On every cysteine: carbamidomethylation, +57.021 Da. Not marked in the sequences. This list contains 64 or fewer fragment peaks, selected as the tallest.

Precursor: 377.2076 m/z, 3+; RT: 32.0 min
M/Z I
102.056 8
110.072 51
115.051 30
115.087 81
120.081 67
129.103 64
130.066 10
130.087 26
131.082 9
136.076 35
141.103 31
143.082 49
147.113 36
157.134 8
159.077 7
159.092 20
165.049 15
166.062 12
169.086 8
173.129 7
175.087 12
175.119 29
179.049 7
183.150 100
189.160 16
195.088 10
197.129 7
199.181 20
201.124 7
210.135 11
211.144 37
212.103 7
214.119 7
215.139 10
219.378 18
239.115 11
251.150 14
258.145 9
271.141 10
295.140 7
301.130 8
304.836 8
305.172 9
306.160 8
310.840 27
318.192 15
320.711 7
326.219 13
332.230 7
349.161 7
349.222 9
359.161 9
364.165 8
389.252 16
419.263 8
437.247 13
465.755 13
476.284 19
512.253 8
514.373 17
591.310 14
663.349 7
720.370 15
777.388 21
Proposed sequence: AAPLWDSK[GG]K
Probability: 90%
Theoretical neutral mass: 1128.5928 Da | Error: +7.3 ppm | Matched intensity: 29% | Cleavages seen: 6 of 8 | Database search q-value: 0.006 | Neutral mass: 1128.601 Da | Order not fixed by the main ion series: P3-L4
Peak labels:
a2	115.087
y1-H2O	129.103
y1-NH3	130.087
b2	143.082
y1	147.113
immonium W	159.092
y2	389.252
y3	476.284
int. PLWD	512.253
y4	591.310
y5	777.388

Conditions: organism=Homo sapiens. Conditions of this sample: strain: U2OS; material: cells; treatment: MG132 (proteasome inhibitor); dose: 10 µM; time: 4 h; medium: DMEM with 10% fetal bovine serum; extract: diGly (K-ε-GG) antibody enrichment; fraction: pool P1. For digestion, trypsin was used. For these measurements the instrument was Q Exactive and fragmentation was done by HCD.